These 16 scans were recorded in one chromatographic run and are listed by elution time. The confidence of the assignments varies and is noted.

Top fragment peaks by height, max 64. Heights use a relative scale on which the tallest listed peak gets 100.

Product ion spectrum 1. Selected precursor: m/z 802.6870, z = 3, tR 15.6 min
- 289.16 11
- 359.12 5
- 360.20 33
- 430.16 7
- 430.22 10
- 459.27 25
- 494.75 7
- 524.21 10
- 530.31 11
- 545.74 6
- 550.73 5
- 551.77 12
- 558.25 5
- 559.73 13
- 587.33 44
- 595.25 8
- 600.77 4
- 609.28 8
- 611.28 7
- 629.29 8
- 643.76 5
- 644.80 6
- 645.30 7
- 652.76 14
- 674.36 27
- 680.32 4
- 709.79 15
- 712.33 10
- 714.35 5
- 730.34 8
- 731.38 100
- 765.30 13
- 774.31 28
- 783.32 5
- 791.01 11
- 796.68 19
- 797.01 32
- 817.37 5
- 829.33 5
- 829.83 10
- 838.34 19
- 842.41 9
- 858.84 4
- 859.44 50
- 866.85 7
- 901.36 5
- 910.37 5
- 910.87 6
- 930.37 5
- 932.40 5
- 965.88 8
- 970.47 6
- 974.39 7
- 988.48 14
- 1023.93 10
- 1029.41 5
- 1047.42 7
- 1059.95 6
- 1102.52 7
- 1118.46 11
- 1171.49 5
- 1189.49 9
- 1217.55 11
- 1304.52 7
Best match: none found

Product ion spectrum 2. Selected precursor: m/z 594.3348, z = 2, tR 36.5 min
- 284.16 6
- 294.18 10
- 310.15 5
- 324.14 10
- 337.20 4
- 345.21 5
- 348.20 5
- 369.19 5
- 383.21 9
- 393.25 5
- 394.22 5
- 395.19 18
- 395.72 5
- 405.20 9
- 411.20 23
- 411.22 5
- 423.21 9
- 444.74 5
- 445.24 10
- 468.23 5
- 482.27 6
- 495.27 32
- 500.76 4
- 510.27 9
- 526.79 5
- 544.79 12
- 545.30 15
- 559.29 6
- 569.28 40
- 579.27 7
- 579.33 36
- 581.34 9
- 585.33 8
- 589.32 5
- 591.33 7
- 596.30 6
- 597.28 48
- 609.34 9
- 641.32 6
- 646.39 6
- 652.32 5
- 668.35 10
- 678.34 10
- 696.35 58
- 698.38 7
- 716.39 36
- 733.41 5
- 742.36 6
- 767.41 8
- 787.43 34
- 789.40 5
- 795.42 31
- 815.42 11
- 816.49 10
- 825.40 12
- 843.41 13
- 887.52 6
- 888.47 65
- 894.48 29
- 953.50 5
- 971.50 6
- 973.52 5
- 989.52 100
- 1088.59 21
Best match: unassigned

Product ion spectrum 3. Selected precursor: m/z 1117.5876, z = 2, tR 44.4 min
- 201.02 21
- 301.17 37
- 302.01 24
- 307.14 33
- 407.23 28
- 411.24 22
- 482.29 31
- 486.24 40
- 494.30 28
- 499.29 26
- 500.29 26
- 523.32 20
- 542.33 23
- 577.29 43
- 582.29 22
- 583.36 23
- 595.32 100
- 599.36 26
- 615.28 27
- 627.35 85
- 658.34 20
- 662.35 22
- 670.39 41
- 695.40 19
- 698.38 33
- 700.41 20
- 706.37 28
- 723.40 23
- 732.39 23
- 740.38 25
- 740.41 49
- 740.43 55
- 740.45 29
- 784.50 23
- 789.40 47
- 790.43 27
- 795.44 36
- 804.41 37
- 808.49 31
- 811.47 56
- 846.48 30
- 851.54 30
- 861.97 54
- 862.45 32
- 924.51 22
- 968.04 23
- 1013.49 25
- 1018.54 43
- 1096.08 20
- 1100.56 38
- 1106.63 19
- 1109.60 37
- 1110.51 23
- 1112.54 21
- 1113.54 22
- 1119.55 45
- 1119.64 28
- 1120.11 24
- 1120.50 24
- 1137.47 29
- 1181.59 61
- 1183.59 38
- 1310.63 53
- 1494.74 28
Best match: none found

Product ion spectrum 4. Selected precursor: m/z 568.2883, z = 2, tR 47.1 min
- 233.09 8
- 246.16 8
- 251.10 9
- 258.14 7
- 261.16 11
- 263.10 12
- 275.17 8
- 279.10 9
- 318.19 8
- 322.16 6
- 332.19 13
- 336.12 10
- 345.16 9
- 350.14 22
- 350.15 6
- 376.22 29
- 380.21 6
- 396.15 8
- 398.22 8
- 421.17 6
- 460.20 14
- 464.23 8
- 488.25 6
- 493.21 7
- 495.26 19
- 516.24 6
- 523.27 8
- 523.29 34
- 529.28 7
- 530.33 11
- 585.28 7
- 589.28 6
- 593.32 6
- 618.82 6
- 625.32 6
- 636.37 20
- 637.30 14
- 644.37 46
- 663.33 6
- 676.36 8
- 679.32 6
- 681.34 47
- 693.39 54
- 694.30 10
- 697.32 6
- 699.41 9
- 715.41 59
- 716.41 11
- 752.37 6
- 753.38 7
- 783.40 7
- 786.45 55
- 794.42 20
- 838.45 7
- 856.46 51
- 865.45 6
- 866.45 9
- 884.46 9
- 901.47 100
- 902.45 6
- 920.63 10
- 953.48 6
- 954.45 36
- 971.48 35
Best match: SFDAANELIR (0.85)
Ion assignments:
- b3, 350.14
- b4, 421.17
- y4, 530.33
- y5, 644.37
- y6, 715.41
- y7, 786.45
- y8-NH3, 884.46
- y8, 901.47
Looks chimeric with: YDYGIFTQK, charge 2, m/z 567.78; its peaks: y2 275.17, b2 279.10, y3 376.22, y4 523.29, y5 636.37, y6 693.39, y7 856.46, y8 971.48

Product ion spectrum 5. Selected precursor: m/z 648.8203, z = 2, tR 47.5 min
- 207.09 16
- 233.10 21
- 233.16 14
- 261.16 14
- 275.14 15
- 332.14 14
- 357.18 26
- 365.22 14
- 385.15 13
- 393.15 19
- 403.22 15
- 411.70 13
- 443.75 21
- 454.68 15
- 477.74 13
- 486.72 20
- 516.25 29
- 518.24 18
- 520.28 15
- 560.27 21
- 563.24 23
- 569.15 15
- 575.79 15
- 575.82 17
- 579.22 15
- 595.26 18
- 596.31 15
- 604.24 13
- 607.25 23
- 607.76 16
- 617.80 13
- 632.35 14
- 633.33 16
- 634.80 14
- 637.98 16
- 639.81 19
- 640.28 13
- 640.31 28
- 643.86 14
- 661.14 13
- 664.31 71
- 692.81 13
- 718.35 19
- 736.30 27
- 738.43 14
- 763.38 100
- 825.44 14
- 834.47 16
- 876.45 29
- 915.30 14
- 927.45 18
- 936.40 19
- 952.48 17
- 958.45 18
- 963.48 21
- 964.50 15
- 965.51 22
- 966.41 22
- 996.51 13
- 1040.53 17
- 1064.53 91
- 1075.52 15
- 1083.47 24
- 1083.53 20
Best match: TMTSLVC[+57.0215]LSER (0.90)
Ion assignments:
- b2, 233.10
- b5-H2O, 516.25
- b6, 633.33
- precursor-H2O++, 639.81
- precursor-NH3++, 640.31
- y5, 664.31
- y6, 763.38
- y7, 876.45
- y8, 963.48
- y9, 1064.53

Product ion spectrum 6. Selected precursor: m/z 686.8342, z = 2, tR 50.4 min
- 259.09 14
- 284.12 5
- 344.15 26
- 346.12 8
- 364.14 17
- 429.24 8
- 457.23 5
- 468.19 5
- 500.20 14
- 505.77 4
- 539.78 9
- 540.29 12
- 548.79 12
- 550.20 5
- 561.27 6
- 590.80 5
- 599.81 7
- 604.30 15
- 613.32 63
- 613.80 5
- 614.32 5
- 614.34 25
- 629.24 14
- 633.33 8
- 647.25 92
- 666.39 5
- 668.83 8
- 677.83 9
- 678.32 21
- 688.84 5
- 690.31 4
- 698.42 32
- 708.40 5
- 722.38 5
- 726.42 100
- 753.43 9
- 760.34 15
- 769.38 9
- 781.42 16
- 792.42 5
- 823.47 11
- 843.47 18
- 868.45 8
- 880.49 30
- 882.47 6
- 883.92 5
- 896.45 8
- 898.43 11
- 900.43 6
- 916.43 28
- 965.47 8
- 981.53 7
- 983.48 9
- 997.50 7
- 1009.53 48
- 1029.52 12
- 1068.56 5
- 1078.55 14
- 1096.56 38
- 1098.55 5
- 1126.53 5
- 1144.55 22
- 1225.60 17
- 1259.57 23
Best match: IDDIRLPGESEE (0.99)
Ion assignments:
- y2-H2O, 259.09
- int PGE, 284.12
- b3, 344.15
- y3-H2O, 346.12
- y3, 364.14
- a4, 429.24
- b4, 457.23
- int PGESE, 500.20
- b10-H2O++, 539.78
- b10-H2O++ 13C, 540.29
- b10++, 548.79
- y5, 550.20
- b11-H2O++, 604.30
- b5, 613.32
- y6-H2O, 629.24
- y6, 647.25
- precursor-H2O++, 677.83
- precursor-NH3++, 678.32
- a6, 698.42
- b6-H2O, 708.40
- b6, 726.42
- y7, 760.34
- b7, 823.47
- b8, 880.49
- y8-H2O, 898.43
- y8, 916.43
- a9, 981.53
- b9, 1009.53
- y9, 1029.52
- b10-H2O, 1078.55
- b10, 1096.56
- y10-H2O, 1126.53
- y10, 1144.55
- b11, 1225.60
- y11, 1259.57

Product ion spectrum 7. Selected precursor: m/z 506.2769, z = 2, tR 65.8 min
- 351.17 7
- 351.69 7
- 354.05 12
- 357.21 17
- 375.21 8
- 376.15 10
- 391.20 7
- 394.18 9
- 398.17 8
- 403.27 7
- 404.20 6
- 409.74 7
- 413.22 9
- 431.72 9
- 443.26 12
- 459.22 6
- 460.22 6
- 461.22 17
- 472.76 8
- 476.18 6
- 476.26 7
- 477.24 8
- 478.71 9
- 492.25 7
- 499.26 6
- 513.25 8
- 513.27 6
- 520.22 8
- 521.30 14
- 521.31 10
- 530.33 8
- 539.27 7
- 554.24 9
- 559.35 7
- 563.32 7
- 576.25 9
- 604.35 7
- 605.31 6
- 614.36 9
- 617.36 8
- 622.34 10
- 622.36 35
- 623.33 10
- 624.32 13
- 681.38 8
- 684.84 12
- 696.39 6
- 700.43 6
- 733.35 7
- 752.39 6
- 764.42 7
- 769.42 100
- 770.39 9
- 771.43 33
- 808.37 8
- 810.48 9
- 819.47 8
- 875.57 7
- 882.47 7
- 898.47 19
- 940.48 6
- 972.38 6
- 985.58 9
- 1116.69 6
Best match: unassigned

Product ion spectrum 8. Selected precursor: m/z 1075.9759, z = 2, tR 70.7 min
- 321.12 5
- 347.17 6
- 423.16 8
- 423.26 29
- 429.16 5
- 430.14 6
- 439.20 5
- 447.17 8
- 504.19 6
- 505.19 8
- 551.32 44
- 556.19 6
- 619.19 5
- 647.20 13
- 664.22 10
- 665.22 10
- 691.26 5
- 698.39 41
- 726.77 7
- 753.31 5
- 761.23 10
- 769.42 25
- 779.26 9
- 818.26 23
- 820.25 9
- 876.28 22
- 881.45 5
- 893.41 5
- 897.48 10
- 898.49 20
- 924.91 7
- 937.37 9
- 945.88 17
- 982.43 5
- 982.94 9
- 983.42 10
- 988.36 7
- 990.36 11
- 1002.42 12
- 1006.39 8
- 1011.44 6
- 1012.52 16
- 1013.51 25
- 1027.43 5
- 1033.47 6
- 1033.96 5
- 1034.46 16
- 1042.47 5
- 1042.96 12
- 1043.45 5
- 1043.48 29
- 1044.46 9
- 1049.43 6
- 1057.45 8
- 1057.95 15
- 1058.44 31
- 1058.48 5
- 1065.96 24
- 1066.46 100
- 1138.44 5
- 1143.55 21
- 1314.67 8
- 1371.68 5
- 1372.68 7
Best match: QGNM[+15.9949]GC[+57.0215]NGGLMTQSFEYLK (0.85)
Ion assignments:
- y3, 423.26
- b4-H2O, 429.16
- b4-NH3, 430.14
- b4, 447.17
- b5, 504.19
- b6, 664.22
- b7-NH3, 761.23
- b8-NH3, 818.26
- y17++, 983.42
- b10-NH3, 988.36

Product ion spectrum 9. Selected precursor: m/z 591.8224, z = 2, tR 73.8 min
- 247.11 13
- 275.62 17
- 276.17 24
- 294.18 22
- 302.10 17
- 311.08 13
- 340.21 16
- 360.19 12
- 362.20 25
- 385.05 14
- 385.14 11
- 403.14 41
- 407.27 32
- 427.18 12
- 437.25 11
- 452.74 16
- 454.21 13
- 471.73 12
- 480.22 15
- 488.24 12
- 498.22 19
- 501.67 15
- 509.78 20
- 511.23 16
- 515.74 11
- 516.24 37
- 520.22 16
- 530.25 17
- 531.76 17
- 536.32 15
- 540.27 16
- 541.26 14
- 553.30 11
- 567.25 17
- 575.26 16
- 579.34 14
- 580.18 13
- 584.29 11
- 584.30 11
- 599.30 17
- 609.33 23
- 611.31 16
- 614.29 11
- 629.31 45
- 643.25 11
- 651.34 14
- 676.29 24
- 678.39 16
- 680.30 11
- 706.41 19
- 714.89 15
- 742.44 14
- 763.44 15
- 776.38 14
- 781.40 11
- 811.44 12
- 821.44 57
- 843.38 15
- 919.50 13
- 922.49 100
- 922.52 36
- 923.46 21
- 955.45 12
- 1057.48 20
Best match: FLTDDAILFK (0.65)
Ion assignments:
- y2-H2O, 276.17
- y2, 294.18
- int DDA, 302.10
- b3, 362.20
- y3, 407.27
- y8-H2O++, 452.74
- y9-NH3++, 509.78
- y6, 706.41
- b7, 776.38
- y7, 821.44
- y8, 922.49

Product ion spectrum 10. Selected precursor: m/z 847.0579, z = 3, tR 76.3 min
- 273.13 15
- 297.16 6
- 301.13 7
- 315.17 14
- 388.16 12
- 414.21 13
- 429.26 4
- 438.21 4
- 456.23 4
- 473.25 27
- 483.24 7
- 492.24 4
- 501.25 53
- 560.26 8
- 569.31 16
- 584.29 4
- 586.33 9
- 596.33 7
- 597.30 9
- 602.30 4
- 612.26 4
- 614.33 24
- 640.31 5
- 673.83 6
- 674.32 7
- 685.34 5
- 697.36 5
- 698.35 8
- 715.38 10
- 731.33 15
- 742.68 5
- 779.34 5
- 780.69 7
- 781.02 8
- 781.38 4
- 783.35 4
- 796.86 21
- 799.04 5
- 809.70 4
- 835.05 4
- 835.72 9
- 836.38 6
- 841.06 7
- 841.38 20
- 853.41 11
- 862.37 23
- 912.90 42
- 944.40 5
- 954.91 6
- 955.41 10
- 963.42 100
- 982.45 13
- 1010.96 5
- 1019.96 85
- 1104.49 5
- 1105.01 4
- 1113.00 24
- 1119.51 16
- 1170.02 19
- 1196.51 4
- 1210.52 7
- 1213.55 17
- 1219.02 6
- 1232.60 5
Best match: IANW[+15.9949]LTTMMDNIHEEEEYKR (0.98)
Ion assignments:
- int ANW[+15.9949], 388.16
- a4, 473.25
- b4-H2O, 483.24
- b4, 501.25
- y8++, 560.26
- a5, 586.33
- b5-H2O, 596.33
- b5-NH3, 597.30
- b5, 614.33
- y10++, 673.83
- b6-H2O, 697.36
- b6-NH3, 698.35
- b6, 715.38
- y11++, 731.33
- y12++, 796.86
- y6-NH3, 836.38
- precursor-H2O+++, 841.06
- precursor-NH3+++, 841.38
- y6, 853.41
- y13++, 862.37
- y14++, 912.90
- y15-NH3++, 954.91
- y15-NH3++ 13C, 955.41
- y15++, 963.42
- y7, 982.45
- y16-H2O++, 1010.96
- y16++, 1019.96
- y8, 1119.51
- y19++, 1213.55
- y9, 1232.60

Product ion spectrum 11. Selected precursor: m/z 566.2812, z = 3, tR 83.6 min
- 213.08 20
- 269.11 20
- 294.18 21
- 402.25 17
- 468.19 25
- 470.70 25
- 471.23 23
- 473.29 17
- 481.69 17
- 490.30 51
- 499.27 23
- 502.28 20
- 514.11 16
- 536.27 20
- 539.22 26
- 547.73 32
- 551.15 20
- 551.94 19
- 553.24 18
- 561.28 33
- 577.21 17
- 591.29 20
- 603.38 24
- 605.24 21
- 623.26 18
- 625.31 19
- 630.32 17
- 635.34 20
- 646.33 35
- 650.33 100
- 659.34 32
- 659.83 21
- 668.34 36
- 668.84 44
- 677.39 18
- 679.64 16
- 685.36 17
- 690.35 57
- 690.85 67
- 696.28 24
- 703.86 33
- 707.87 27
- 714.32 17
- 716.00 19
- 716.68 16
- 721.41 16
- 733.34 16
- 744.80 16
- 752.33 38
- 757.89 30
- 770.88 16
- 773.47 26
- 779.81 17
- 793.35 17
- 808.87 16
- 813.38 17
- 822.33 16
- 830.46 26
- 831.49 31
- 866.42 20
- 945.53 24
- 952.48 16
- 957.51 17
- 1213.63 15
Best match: none found

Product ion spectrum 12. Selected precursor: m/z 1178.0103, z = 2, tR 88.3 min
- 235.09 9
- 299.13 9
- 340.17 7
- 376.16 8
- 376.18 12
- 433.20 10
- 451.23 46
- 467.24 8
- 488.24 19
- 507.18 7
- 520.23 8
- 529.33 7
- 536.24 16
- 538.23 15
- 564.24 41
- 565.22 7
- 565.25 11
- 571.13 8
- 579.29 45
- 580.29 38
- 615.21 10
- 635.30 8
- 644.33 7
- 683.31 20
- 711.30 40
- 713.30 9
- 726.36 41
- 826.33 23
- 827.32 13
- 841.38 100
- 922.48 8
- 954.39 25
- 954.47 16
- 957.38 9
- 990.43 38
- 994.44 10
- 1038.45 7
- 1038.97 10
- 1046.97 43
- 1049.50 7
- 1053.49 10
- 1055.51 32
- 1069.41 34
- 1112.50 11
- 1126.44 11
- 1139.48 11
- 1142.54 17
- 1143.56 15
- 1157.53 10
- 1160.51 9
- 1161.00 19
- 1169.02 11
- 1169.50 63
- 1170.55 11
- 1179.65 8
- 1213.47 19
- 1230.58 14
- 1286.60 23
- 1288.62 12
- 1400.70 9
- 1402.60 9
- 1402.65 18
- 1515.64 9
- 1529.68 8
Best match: none found

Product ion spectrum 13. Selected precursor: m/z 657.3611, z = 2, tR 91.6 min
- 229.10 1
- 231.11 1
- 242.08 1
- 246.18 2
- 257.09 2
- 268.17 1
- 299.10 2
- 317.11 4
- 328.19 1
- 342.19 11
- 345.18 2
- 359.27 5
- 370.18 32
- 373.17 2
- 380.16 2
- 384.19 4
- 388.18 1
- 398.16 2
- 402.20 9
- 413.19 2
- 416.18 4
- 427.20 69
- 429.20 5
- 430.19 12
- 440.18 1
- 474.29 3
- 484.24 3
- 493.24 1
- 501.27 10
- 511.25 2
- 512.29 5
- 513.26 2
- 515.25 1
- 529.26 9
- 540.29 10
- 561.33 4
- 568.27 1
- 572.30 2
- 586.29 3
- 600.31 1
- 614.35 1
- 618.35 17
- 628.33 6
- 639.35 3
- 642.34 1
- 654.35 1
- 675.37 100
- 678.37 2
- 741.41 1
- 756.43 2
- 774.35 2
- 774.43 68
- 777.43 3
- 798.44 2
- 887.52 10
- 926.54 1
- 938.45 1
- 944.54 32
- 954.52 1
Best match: unidentified

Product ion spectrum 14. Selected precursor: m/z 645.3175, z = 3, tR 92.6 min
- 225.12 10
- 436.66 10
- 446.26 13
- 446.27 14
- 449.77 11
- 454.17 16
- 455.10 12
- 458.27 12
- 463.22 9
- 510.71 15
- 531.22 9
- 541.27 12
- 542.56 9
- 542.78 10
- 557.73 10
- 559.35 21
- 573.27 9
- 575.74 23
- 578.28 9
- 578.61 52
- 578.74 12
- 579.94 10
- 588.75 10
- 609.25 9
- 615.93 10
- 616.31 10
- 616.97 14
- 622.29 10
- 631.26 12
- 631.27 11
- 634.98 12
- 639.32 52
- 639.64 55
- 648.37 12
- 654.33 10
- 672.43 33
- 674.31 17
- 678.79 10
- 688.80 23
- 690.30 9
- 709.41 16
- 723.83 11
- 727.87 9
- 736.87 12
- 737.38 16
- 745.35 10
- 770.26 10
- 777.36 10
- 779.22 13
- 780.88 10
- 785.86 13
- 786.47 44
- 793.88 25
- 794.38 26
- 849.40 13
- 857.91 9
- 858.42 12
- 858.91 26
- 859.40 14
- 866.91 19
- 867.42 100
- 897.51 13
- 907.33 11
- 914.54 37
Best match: no confident match

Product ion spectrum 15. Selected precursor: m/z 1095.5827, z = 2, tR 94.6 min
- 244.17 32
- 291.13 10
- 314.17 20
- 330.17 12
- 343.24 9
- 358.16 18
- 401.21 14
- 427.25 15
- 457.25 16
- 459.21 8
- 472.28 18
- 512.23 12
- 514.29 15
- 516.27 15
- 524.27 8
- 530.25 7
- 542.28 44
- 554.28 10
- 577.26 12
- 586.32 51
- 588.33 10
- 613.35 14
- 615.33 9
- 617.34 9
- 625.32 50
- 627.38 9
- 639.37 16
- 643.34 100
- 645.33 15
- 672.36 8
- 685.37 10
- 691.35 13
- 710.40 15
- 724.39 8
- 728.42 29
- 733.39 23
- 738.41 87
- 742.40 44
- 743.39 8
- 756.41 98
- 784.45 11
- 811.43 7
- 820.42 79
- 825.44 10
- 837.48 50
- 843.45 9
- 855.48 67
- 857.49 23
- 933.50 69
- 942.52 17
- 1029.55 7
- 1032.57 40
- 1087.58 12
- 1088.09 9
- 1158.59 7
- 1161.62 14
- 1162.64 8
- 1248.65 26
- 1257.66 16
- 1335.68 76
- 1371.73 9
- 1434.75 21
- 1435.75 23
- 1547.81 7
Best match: not identified

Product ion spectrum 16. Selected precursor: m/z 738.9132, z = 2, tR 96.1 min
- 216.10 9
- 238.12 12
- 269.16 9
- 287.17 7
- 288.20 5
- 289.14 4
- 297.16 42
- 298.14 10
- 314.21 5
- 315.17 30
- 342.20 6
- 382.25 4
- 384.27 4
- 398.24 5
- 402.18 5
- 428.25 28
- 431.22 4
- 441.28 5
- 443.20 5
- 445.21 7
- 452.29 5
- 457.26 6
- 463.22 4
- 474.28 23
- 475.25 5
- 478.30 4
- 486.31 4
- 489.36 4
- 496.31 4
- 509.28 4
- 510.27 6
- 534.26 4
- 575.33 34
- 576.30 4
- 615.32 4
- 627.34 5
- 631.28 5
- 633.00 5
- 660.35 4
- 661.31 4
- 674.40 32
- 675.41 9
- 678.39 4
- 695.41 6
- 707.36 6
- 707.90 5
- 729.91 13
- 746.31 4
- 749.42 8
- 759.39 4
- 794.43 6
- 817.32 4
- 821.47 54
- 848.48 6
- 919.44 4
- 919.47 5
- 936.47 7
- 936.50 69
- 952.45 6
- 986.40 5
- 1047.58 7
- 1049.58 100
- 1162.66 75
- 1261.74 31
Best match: NTVIVDFLTWLR (0.85)
Ion assignments:
- b2, 216.10
- a3, 287.17
- y2, 288.20
- b3-H2O, 297.16
- b3-NH3, 298.14
- int TVI, 314.21
- b3, 315.17
- b4, 428.25
- y3-NH3, 457.26
- y3, 474.28
- y4, 575.33
- precursor-H2O++, 729.91
- y8, 1049.58
- y9, 1162.66
- y10, 1261.74

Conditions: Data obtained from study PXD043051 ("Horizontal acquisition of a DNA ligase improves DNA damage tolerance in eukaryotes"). In terms of species, the sample is from Adineta vaga. Recorded for this sample: material: whole animal soluble protein extract. The digesting enzyme was trypsin. Tandem mass spectra were obtained on timsTOF Pro.